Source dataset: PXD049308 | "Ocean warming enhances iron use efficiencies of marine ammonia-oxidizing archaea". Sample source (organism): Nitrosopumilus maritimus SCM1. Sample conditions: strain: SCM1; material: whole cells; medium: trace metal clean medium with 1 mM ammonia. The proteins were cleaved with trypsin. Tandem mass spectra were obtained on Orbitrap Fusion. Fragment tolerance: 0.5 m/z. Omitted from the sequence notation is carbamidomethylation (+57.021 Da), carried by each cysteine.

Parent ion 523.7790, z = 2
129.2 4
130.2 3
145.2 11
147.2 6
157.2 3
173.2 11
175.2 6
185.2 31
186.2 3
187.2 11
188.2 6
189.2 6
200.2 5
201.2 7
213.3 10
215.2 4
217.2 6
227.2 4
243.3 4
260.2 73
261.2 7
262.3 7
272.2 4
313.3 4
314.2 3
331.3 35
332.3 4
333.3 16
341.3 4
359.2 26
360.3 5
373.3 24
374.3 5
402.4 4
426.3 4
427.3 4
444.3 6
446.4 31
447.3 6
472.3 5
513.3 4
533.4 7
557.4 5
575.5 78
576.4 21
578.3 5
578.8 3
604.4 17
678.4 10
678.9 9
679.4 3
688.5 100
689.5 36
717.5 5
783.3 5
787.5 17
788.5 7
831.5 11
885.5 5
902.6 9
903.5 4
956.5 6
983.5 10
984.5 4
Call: SGDVIEIASR - 0.99
Chemical formula: C43H75N13O17; Calculated mass: 1045.5404 Da; Mass error: +2.9 ppm; Explained intensity: 64%; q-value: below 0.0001; Taxon: Nitrosopumilus maritimus; Neutral mass: 1045.543 Da; Order taken from the database: S1-G2
Identified fragments: 145.2 b(2); 157.2 y(1)-H2O; 175.2 y(1); 260.2 b(3); 262.3 y(2); 331.3 a(4); 333.3 y(3); 341.3 b(4)-H2O; 359.2 b(4); 360.3 b(4) 13C; 444.3 a(5); 446.4 y(4); 447.3 y(4) 13C; 472.3 b(5); 557.4 y(5)-H2O; 575.5 y(5); 576.4 y(5) 13C; 688.5 y(6); 689.5 y(6) 13C; 787.5 y(7); 788.5 y(7) 13C; 885.5 y(8)-NH3; 902.6 y(8); 903.5 y(8) 13C